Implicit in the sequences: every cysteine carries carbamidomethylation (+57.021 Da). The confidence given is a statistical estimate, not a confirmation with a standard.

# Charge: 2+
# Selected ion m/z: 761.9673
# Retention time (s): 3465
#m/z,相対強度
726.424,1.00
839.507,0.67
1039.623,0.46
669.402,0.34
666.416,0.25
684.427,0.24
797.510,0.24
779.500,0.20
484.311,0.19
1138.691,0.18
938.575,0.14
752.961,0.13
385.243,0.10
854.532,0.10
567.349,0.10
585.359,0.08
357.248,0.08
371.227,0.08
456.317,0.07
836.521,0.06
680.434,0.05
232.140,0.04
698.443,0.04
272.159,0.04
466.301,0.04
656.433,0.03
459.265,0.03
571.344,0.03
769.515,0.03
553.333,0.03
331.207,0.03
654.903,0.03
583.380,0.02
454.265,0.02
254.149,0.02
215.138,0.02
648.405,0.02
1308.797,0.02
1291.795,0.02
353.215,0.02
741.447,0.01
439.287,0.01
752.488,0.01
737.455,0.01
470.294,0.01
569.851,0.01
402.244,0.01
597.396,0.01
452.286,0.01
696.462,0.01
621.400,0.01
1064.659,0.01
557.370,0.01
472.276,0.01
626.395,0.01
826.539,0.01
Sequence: LTGLVTVLGPLGAVGR
Probability correct: 0.99
Alternative assignments: none found
Formula: C69H123N19O19 | Theoretical neutral mass: 1521.9243 Da | Error: -2.8 ppm | Share of listed intensity explained: 93% | Observed mass: 1521.920 Da | Stretches of unproven order: L1-T2, P10-L11, G15-R16
What each peak is: 232.140: y2+ | 331.207: y3+ | 402.244: y4+ | 459.265: y5+ | 669.402: y7+ | 726.424: y8+ | 839.507: y9+ | 938.575: y10+ | 1039.623: y11+ | 1138.691: y12+ | 569.851: y12++ | 626.395: y13++ | 1308.797: y14+ | 654.903: y14++ | 215.138: b2+ | 272.159: b3+ | 385.243: b4+ | 484.311: b5+ | 585.359: b6+ | 684.427: b7+ | 797.510: b8+ | 854.532: b9+ | 1064.659: b11+ | 1291.795: b14+ | 254.149: b3-H2O+ | 466.301: b5-H2O+ | 567.349: b6-H2O+ | 666.416: b7-H2O+ | 779.500: b8-H2O+ | 836.521: b9-H2O+ | 357.248: a4+ | 456.317: a5+ | 656.433: a7+ | 769.515: a8+ | 826.539: a9+ | 752.961: prec-H2O++ | 371.227: TGLV internal

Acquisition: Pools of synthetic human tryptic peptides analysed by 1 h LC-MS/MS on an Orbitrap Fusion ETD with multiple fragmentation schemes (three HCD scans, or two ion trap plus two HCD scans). The peptide ions were fragmented by HCD. Sample: chemically synthesised peptides.